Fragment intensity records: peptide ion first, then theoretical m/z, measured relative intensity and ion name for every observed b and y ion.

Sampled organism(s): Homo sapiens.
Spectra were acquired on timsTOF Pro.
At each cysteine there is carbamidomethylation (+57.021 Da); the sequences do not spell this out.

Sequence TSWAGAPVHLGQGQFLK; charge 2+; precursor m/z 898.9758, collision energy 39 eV
• 503.2249 = 100 "b5"
• 777.4254 = 85 "y7"
• 375.1663 = 81 "b3"
• 1351.7480 = 56 "y13"
• 1027.5684 = 51 "y9"
• 890.5095 = 50 "y8"
• 574.2620 = 37 "b6"
• 1020.5261 = 37 "b10"
• 1422.7852 = 37 "y14"
• 1223.6896 = 34 "y11"
• 592.3453 = 32 "y5"
• 1537.7546 = 28 "b15"
• 1650.8387 = 26 "b16"
• 1262.6277 = 16 "b13"
• 1608.8645 = 15 "y15"

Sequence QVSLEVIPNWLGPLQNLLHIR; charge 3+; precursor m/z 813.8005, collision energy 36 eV
• 552.3378 = 100 "y9++"
• 835.9781 = 35 "y14++"
• 1106.6337 = 26 "y19++"
• 656.3614 = 22 "b6"
• 1103.6683 = 20 "y9"
• 1160.6898 = 20 "y10"
• 765.4730 = 15 "y6"
• 1273.7739 = 14 "y11"
• 538.3460 = 13 "y4"

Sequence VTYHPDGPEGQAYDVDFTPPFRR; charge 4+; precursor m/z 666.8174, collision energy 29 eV
• 706.8515 = 100 "y11++"
• 591.2647 = 94 "b11++"
• 1082.5083 = 94 "y19++"
• 575.3412 = 81 "y4"
• 672.3940 = 78 "y5"
• 567.8063 = 77 "y9++"
• 625.3198 = 77 "y10++"
• 460.7587 = 75 "y7++"
• 527.2354 = 75 "b10++"
• 742.3701 = 58 "y12++"
• 1181.5222 = 57 "b11"
• 770.3468 = 49 "b7"
• 1252.5593 = 29 "b12"
• 899.4314 = 14 "y15++"
• 1053.4636 = 13 "b10"